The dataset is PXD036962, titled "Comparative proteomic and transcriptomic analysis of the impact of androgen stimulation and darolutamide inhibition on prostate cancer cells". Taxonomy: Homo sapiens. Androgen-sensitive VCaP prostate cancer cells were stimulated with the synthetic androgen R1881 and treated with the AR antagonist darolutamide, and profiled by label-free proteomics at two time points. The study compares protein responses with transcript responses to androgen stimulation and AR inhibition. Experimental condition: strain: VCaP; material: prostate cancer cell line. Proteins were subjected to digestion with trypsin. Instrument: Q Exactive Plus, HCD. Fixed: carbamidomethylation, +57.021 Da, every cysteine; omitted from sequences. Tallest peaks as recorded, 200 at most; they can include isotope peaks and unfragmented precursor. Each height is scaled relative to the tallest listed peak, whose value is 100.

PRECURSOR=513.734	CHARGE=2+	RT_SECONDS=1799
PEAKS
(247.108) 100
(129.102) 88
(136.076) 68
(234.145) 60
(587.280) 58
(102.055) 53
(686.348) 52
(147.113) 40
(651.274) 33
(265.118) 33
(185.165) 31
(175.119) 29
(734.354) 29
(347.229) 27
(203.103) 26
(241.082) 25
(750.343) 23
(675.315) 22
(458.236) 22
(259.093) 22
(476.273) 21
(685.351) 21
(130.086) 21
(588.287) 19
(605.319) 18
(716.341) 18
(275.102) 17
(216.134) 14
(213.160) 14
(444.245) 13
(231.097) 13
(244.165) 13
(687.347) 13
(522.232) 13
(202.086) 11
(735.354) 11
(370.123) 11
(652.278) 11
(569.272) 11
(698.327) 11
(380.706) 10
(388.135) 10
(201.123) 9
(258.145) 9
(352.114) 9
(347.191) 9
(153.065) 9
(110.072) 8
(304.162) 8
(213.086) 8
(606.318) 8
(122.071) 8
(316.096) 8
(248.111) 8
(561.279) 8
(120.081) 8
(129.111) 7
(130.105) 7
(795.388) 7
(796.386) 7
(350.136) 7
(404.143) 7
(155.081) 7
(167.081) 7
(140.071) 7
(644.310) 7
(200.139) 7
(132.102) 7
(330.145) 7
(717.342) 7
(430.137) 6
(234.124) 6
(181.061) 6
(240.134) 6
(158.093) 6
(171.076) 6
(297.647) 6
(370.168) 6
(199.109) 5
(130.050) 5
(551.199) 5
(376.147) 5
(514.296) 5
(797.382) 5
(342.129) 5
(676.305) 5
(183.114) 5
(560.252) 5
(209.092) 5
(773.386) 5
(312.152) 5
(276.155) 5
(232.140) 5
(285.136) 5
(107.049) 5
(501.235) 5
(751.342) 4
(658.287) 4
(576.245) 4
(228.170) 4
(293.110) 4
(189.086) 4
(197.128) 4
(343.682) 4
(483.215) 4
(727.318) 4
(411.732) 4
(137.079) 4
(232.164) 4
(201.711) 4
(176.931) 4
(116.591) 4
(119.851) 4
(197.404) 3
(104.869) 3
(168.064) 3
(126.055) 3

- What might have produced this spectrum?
  EYEEEISK, 0.99

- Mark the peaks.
  y1 = 147.113 | y2 = 234.145 | y3 = 347.229 | y4 = 476.273 | y5 = 605.319 | y6 = 734.354 | b2 = 293.110 | b4 = 551.199 | y1-H2O = 129.102 | y1-NH3 = 130.086 | y2-H2O = 216.134 | y6-H2O = 716.341 | b2-H2O = 275.102 | b3-H2O = 404.143 | a1 = 102.055 | a2 = 265.118 | int. EEE-H2O = 370.123 | int. EEE = 388.135 | Y immonium = 136.076 | Y immonium 13C = 137.079 | y5 13C = 606.318 | y6-H2O 13C = 717.342 | y6 13C = 735.354
Apparently also in the isolation window: VKEGM(ox)NIVEAM(ox)ER [z=3] - y1 = 175.119 | b2 = 228.170 | y2 = 304.162 | y4 = 522.232 | y5 = 651.274 | b6 = 675.315 | y6 = 750.343